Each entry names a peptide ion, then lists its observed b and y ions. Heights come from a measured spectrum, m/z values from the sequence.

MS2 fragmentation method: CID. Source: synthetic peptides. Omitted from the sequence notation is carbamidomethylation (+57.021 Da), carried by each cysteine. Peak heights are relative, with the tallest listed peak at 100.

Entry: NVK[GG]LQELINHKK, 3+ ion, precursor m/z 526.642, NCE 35
214.1186 4 b2
275.2078 1 y2
320.2005 1 y5²⁺
376.7425 4 y6²⁺
412.2667 2 y3
413.7245 2 b6²⁺
441.2638 2 y7²⁺
456.2565 10 b3
470.2665 3 b7²⁺
505.2931 14 y8²⁺
561.8351 24 y9²⁺
569.3406 1 b4
639.3937 7 y5
652.3595 2 b10²⁺
682.9041 100 y10²⁺
697.3992 11 b5
716.4070 5 b11²⁺
732.4383 10 y11²⁺
752.4777 2 y6
826.4418 2 b6
881.5203 2 y7
939.5258 1 b7

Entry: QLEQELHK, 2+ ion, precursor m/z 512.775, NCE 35
147.1128 14 y1
242.1499 28 b2
263.6528 6 y4²⁺
284.1717 32 y2
327.6821 4 y5²⁺
371.1925 24 b3
392.2034 16 y6²⁺
397.2558 56 y3
439.7220 18 b7²⁺
448.7455 44 y7²⁺
499.2511 30 b4
526.2984 30 y4
628.2937 26 b5
654.3569 52 y5
741.3777 20 b6
783.3995 100 y6
878.4366 68 b7
896.4836 20 y7

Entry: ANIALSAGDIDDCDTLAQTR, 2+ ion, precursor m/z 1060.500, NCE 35
299.1714 1 b3
370.2085 6 b4
404.2252 19 y3
475.2623 43 y4
483.2926 14 b5
570.3246 7 b6
588.3464 15 y5
641.3617 8 b7
689.3940 18 y6
698.3832 4 b8
775.8412 1 y14²⁺
804.4210 14 y7
813.4101 15 b9
819.3572 5 y15²⁺
875.8992 9 y16²⁺
911.4178 16 y17²⁺
926.4942 24 b10
964.4517 24 y8
967.9598 10 y18²⁺
1024.9813 3 y19²⁺
1041.5211 10 b11
1079.4786 29 y9
1156.5481 8 b12
1194.5055 100 y10
1307.5896 35 y11
1316.5787 4 b13
1422.6166 27 y12
1431.6056 7 b14
1479.6381 97 y13
1532.6533 9 b15
1550.6752 41 y14
1637.7072 58 y15
1645.7374 20 b16
1716.7745 13 b17
1750.7913 12 y16
1821.8284 3 y17
1844.8331 9 b18
1945.8807 4 b19

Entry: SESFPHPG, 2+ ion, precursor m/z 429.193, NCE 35
173.0921 2 y2
217.0819 52 b2
304.1139 8 b3
310.1510 2 y3
385.6770 2 y7²⁺
407.2037 30 y4
451.1823 4 b4
554.2722 10 y5
641.3042 100 y6
685.2940 2 b6

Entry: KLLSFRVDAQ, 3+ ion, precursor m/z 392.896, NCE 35
147.0764 15 y1
218.1135 6 y2
355.2704 2 b3
373.2396 35 b6²⁺
422.7738 19 b7²⁺
442.3024 2 b4
480.2873 79 b8²⁺
515.8058 100 b9²⁺
524.7929 67 y9²⁺

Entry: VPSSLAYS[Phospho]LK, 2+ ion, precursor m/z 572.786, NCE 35
197.1284 12 b2
260.1969 6 y2
284.1605 4 b3
371.1925 3 b4
387.6935 3 y6²⁺
427.1952 11 y3
474.7255 100 y8²⁺
484.2766 18 b5
555.3137 30 b6
590.2585 6 y4
661.2957 23 y5
718.3770 5 b7
774.3798 5 y6
861.4117 8 y7
885.3754 2 b8
948.4438 26 y8
998.4594 4 b9
1045.4966 7 y9

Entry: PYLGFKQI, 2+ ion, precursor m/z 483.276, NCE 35
260.1605 8 y2
261.1234 67 b2
353.2183 3 y6²⁺
374.2074 34 b3
388.2554 11 y3
417.7291 35 b7²⁺
431.2289 6 b4
535.3239 7 y4
578.2973 20 b5
592.3453 59 y5
705.4294 100 y6
706.3923 71 b6
834.4509 16 b7
868.4927 10 y7

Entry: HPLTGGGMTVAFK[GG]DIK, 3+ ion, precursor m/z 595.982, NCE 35
225.1290 1 b4²⁺
235.1190 9 b2
260.1969 31 y2
310.6612 1 b7²⁺
375.2238 14 y3
376.1814 6 b8²⁺
382.7187 12 y5²⁺
418.2372 28 y6²⁺
426.7053 17 b9²⁺
449.2507 2 b4
467.7715 72 y7²⁺
476.2395 19 b10²⁺
506.2722 4 b5
511.7580 25 b11²⁺
518.2953 14 y8²⁺
563.2936 5 b6
583.8156 64 y9²⁺
585.2922 11 b12²⁺
612.3263 2 y10²⁺
617.3617 30 y4
620.3151 8 b7
640.8370 2 y11²⁺
669.3477 4 y12²⁺
706.3612 10 b13²⁺
719.8716 6 y13²⁺
751.3556 20 b8
763.8746 50 b14²⁺
764.4301 100 y5
776.4136 25 y14²⁺
820.4167 20 b15²⁺
824.9400 35 y15²⁺
835.4672 78 y6
852.4033 22 b9
934.5356 15 y7
951.4717 16 b10
1022.5088 10 b11
1035.5834 3 y8
1169.5771 6 b12

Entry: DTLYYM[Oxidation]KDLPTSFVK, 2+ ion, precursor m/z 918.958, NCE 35
330.1660 7 b3
393.2496 7 y3
480.2816 13 y4
493.2293 13 b4
656.2926 13 b5
672.8470 27 y11²⁺
678.3821 100 y6
679.3209 40 b11²⁺
722.8369 27 b12²⁺
754.3787 60 y12²⁺
791.4662 73 y7
803.3280 13 b6
810.9207 27 y13²⁺
861.4446 93 y14²⁺
906.4931 47 y8
1034.5880 40 y9
1046.4500 53 b8
1159.5339 47 b9
1181.6234 33 y10
1344.6868 33 y11

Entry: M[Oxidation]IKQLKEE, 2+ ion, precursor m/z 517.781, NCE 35
259.1438 41 b4²⁺
259.6447 6 y4²⁺
261.1267 7 b2
277.1030 10 y2
323.6740 3 y5²⁺
379.7333 16 b6²⁺
387.7214 7 y6²⁺
389.2217 9 b3
405.1980 16 y3
444.2635 100 y7²⁺
630.3643 32 b5
646.3406 10 y5
758.4593 43 b6
774.4356 26 y6
887.5197 3 y7

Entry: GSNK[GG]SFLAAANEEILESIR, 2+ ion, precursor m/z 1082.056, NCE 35
375.2350 11 y3
495.7538 2 b9²⁺
501.2416 9 b4
504.2776 14 y4
531.2723 2 b10²⁺
551.7906 1 y9²⁺
587.3091 1 y10²⁺
588.2736 7 b5
617.3617 29 y5
622.8277 1 y11²⁺
658.3463 2 y12²⁺
714.8883 2 y13²⁺
717.3364 5 b13²⁺
730.4457 14 y6
735.3420 13 b6
788.4225 3 y14²⁺
830.4205 11 b15²⁺
831.9385 3 y15²⁺
848.4261 31 b7
859.4883 19 y7
919.4632 45 b8
938.4578 3 b17²⁺
953.0074 6 y16²⁺
988.5309 19 y8
990.5003 37 b9
1010.0289 10 y17²⁺
1053.5449 9 y18²⁺
1061.5375 18 b10
1102.5739 45 y9
1173.6110 73 y10
1175.5803 7 b11
1244.6481 100 y11
1304.6229 7 b12
1315.6852 95 y12
1428.7693 43 y13
1433.6655 6 b13
1546.7496 13 b14
1575.8376 22 y14
1659.8336 11 b15
1662.8698 20 y15
1788.8762 9 b16
1875.9083 2 b17
1988.9923 7 b18

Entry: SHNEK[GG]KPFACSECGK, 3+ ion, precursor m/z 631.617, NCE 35
204.1343 2 y2
225.0982 22 b2
339.1411 3 b3
364.1649 4 y3
370.6387 1 y6²⁺
419.7119 1 b6²⁺
468.1837 7 b4
493.2075 2 y4
528.2179 20 y9²⁺
541.7725 9 b8²⁺
577.2911 16 b9²⁺
580.2396 7 y5
592.2654 8 y10²⁺
657.3064 5 b10²⁺
700.8224 2 b11²⁺
710.3217 11 b5
713.3343 21 y11²⁺
740.2702 8 y6
765.3437 5 b12²⁺
777.8556 19 y12²⁺
811.3073 16 y7
834.8771 100 y13²⁺
838.4166 7 b6
845.3590 5 b13²⁺
873.8698 5 b14²⁺
958.3757 2 y8
1055.4285 18 y9
1183.5234 4 y10
1400.6376 1 b11